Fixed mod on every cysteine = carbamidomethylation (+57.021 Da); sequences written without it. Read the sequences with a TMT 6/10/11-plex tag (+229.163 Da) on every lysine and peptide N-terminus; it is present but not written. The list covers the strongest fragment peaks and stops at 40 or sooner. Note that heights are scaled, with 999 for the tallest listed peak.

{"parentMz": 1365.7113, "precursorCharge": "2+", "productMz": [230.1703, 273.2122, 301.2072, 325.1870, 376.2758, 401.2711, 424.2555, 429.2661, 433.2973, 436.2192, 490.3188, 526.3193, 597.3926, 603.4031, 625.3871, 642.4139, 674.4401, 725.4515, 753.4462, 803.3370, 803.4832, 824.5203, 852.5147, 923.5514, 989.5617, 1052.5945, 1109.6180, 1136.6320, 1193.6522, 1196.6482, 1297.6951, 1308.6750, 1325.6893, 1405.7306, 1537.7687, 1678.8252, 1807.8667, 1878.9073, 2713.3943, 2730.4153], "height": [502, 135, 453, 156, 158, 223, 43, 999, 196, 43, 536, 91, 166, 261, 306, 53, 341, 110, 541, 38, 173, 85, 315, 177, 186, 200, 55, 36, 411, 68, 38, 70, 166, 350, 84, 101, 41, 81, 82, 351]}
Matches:
1) AQPVQVAEGSEPDGFWEALGGK 0.99
Modifications: only the fixed ones; Molecular formula: C117[13C]8H190N28[15N]2O38; Theoretical neutral mass: 2729.4066 Da; Explained intensity: 97%; Bond coverage: 21 of 21; Residues the ladder does not order: none
Fragment matches: cleaved tag = 230.1703 | a1 = 273.2122 | b1 = 301.2072 | int QPV = 325.1870 | y1 = 376.2758 | a2 = 401.2711 | int PVQV = 424.2555 | b2 = 429.2661 | y2 = 433.2973 | y3 = 490.3188 | b3 = 526.3193 | a4 = 597.3926 | y4 = 603.4031 | b4 = 625.3871 | y5 = 674.4401 | a5 = 725.4515 | b5 = 753.4462 | y6 = 803.4832 | a6 = 824.5203 | b6 = 852.5147 | b7 = 923.5514 | y7 = 989.5617 | b8 = 1052.5945 | b9 = 1109.6180 | y8 = 1136.6320 | y9 = 1193.6522 | b10 = 1196.6482 | a11 = 1297.6951 | y10 = 1308.6750 | b11 = 1325.6893 | y11 = 1405.7306 | b13 = 1537.7687 | y14 = 1678.8252 | y15 = 1807.8667 | y16 = 1878.9073 | precursor = 2730.4153

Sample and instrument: Taxonomy: Homo sapiens. Experimental condition: material: esophageal biopsy; multiplexed: Barrett's esophagus, paired adjacent normal and non-Barrett's control biopsies. Proteins were cut into peptides with trypsin. The spectra were recorded on Q Exactive HF-X. Note that fragments of known charge are reported as if singly charged.